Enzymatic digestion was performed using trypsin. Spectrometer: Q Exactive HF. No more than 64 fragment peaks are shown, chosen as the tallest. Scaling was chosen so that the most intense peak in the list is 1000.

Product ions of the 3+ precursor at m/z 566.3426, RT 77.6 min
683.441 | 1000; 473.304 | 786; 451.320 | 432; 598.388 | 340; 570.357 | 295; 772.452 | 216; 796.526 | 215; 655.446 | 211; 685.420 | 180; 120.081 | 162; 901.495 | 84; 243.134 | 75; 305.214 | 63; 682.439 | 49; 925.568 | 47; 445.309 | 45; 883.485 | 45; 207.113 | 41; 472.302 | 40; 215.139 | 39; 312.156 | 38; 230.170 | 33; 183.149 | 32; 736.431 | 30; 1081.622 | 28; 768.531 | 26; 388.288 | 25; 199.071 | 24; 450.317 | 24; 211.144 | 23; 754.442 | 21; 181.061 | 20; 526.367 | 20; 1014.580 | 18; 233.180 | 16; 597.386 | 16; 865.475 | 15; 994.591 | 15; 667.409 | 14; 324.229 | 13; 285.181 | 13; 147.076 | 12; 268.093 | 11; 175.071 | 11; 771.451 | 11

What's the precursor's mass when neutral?
With 1.00728 as the proton mass, (m/z − 1.00728) × 3 = 1696.006 Da.

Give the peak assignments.
  451.320 y1
  598.388 y2
  685.420 y3
  772.452 y4
  901.495 y5
  1014.580 y6
  473.304 b2
  570.357 b3
  683.441 b4
  796.526 b5
  925.568 b6
  667.409 y3-18
  754.442 y4-18
  883.485 y5-18
  994.591 b7-18
  1081.622 b8-18
  445.309 a2
  655.446 a4
  768.531 a5
  147.076 SS-28 internal
  175.071 SS internal
  183.149 PI-28 internal
  211.144 PI internal
  215.139 LE-28 internal
  243.134 LE internal
  324.229 PIL internal
  120.081 imm(F)
  305.214 whole tag

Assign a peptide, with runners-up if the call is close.
#1 (tmtpro)-PAPILESSFK(tmtpro): confident

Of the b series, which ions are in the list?
b2, b3, b4, b5 and b6.

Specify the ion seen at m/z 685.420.
m/z: 685.420 | Ion: y3 | Description: the last 3 residues (SFK), charge 1+

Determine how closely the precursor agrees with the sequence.
The calculated m/z is 566.3425, so the error is +0.2 ppm.

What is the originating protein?
AP-3 complex subunit beta (Ap3b2, A0ABK0LE23), residues 651 to 660.